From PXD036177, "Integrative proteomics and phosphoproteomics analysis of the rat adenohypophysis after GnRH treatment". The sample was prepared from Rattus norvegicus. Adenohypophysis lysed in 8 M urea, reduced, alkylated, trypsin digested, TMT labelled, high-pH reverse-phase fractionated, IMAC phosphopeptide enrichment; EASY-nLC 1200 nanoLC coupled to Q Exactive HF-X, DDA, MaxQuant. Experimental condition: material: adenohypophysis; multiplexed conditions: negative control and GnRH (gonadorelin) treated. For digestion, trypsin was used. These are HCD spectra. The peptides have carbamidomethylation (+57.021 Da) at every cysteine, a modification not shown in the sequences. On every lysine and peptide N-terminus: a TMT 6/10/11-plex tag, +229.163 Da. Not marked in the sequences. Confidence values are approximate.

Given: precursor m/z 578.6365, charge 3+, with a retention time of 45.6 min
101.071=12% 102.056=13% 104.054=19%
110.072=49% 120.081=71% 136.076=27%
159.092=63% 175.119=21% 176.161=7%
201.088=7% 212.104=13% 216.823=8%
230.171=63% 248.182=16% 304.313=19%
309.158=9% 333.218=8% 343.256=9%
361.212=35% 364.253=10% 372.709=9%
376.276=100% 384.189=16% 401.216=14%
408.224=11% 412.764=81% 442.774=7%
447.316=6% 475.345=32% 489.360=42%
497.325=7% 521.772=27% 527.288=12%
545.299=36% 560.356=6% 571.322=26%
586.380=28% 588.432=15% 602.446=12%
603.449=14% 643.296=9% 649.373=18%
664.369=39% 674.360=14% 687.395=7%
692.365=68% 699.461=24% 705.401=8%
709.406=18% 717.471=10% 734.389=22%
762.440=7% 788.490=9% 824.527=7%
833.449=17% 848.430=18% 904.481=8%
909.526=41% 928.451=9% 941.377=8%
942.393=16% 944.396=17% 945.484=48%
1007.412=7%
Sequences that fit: {"MPSFPPNYGLPER": "99%"}
Modified residues: only the fixed ones | Elemental formula: C77[13C]4H121N18[15N]O21S | Calculated mass: 1732.8810 Da | Bond coverage: 9 of 12 | Observed mass: 1732.888 Da
Marked peaks: 102.056 immonium E, 104.054 immonium M, 120.081 immonium F, 136.076 immonium Y, 175.119 y1, 230.171 cleaved tag, 309.158 internal PPN, 333.218 a1, 361.212 b1, 384.189 y3-NH3, 401.216 y3, 521.772 y9 2+, 527.288 b3-H2O, 545.299 b3, 571.322 y5, 664.369 a4, 674.360 b4-H2O, 692.365 b4, 734.389 y6, 848.430 y7, 928.451 y8-NH3, 945.484 y8